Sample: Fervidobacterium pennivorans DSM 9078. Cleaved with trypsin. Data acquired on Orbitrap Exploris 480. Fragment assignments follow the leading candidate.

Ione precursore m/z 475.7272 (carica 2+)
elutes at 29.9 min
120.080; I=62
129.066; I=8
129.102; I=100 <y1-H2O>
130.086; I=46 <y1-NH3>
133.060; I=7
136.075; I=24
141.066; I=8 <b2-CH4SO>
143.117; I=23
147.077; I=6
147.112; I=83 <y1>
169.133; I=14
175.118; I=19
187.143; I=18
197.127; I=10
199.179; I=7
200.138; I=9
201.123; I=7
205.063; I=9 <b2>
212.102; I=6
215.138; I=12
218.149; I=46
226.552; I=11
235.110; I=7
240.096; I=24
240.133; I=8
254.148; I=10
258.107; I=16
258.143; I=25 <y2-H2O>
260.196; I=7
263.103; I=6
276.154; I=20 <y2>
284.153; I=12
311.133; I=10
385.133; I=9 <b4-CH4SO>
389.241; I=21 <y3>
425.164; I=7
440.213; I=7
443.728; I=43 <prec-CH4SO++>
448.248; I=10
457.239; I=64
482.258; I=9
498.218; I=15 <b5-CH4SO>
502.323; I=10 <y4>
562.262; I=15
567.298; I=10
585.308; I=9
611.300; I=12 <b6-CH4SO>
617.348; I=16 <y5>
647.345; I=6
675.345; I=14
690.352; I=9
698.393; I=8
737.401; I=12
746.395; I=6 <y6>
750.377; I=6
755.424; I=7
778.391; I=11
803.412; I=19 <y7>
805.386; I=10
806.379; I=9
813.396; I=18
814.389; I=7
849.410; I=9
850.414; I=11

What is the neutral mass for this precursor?
That works out to 949.440 Da: (m/z − 1.00728) × 2.

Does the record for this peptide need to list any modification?
Yes, the peptide bears oxidation on M1.

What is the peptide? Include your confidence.
M(+15.99)GEDILEK [secure]

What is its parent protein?
Aspartate carbamoyltransferase (Ferpe_0278, H9UA76), residues 256 to 263.

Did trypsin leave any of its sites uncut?
No site was missed.